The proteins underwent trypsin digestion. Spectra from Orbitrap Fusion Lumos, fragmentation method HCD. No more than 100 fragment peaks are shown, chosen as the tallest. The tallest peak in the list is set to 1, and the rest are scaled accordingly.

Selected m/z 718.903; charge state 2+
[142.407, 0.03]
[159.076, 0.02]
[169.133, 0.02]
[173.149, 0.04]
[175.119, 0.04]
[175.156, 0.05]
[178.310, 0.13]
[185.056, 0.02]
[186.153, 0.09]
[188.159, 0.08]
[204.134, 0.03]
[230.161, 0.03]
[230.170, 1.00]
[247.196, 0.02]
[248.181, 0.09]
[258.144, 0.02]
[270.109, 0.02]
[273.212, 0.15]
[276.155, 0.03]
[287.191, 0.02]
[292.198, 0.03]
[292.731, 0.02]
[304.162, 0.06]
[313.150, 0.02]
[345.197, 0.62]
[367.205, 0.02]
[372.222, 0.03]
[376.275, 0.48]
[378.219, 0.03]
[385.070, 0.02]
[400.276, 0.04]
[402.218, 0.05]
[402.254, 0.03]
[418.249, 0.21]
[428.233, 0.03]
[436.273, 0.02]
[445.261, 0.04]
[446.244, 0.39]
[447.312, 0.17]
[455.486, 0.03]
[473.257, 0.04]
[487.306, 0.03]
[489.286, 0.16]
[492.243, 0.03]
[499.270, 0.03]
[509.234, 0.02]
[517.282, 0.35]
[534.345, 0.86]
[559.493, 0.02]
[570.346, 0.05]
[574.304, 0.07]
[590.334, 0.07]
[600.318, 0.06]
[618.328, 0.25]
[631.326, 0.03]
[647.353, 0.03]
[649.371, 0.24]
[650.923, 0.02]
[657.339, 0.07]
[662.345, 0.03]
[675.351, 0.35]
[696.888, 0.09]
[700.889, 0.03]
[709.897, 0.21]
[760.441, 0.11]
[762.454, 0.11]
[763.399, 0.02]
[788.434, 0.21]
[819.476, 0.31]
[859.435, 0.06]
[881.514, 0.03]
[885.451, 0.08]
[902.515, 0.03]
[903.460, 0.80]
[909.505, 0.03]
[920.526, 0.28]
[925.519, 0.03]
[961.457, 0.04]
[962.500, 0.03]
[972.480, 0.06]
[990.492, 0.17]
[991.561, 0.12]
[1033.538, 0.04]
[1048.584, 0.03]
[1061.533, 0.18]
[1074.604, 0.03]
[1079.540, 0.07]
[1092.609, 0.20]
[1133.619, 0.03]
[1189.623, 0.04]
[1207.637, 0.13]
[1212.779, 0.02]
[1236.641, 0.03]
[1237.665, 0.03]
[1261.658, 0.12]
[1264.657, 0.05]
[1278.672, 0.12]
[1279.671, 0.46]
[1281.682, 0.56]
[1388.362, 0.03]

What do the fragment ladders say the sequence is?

The neutral mass calculated from the precursor m/z 718.903 and charge 2+ is 1435.791 Da.

In the y series, reading runs from the C-terminus and begins at water plus a proton (19.018):
y1 376.275: +357.257 = K(+229.16)
y2 447.312: +71.037 = A
y3 534.345: +87.033 = S
y4 649.371: +115.026 = D
y5 762.454: +113.083 = L/I
y6 819.476: +57.022 = G
y7 920.526: +101.050 = T
y8 991.561: +71.035 = A
y9 1092.609: +101.048 = T
Beyond the last y ion, up to the whole peptide (MH+): 344.19 = D with the terminal +229.16

From the N-terminus, the b series, with one proton (1.007) as its origin:
b1 345.197: +344.190 = D with the terminal +229.16
b2 446.244: +101.047 = T
b3 517.282: +71.038 = A
b4 618.328: +101.046 = T
b5 675.351: +57.023 = G
b6 788.434: +113.083 = L/I
b7 903.460: +115.026 = D
b8 990.492: +87.032 = S
b9 1061.533: +71.041 = A
The gap from the last b ion to the whole peptide (MH+, less water) is 357.26, which corresponds to K(+229.16)

Peptide: (+229.16)-DTATGLDSAK(+229.16) | calculated mass: 1435.792 Da. The ladders do not distinguish L from I.

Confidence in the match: confident
Fragment assignments: 376.275 = y1, 447.312 = y2, 534.345 = y3, 649.371 = y4, 762.454 = y5, 819.476 = y6, 920.526 = y7, 991.561 = y8, 1092.609 = y9, 345.197 = b1, 446.244 = b2, 517.282 = b3, 618.328 = b4, 675.351 = b5, 788.434 = b6, 903.460 = b7, 990.492 = b8, 1061.533 = b9, 902.515 = y7-18, 1074.604 = y9-18, 428.233 = b2-18, 499.270 = b3-18, 600.318 = b4-18, 657.339 = b5-18, 885.451 = b7-18, 972.480 = b8-18, 418.249 = a2, 489.286 = a3, 590.334 = a4, 647.353 = a5, 760.441 = a6, 962.500 = a8, 1033.538 = a9, 709.897 = prec-18^2, 159.076 = internal TG, 230.170 = cleaved tag